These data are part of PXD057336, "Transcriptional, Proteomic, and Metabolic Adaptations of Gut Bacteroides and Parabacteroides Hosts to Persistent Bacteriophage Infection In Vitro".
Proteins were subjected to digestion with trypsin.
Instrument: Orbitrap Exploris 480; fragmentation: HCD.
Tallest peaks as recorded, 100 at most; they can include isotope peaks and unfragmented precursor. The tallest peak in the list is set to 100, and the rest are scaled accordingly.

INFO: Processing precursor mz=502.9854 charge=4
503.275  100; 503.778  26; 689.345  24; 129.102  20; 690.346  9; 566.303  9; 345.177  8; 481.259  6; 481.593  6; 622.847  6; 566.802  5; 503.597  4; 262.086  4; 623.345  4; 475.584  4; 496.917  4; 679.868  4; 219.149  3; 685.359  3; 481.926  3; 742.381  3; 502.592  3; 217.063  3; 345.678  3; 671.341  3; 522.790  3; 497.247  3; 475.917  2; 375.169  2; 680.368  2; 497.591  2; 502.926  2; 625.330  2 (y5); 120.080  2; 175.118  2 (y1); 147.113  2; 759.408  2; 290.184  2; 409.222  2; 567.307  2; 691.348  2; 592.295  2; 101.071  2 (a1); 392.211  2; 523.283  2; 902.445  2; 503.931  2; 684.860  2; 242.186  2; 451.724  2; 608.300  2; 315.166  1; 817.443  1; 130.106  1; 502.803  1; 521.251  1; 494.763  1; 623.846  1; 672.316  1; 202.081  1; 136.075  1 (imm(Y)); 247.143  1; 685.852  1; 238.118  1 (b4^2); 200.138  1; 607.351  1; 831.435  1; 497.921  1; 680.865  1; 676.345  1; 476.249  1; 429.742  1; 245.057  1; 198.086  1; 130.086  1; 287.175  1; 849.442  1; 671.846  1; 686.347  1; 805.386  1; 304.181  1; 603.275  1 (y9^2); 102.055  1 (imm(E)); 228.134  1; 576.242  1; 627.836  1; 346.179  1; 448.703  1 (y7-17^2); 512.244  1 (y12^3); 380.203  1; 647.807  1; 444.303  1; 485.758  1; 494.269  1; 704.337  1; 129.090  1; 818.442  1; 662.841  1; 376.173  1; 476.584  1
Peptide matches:
* QAM(+15.99)KDITYEQC(+57.02)EHLAR - probable, 90%
Modifications: oxidation on M3 and carbamidomethylation on C11
Formula: C83H133N25O29S2
Precursor error: -0.9 ppm
Bonds covered: 4 of 15
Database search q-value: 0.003
Apparently also in the isolation window: M(+15.99)NLSNLKPAEGSTK/3 at m/z 502.59, with y1 147.113, b2 262.086, b3 375.169, y4 392.211, y5 521.251, b5 576.242, y6 592.295, y7 689.345, y8 817.443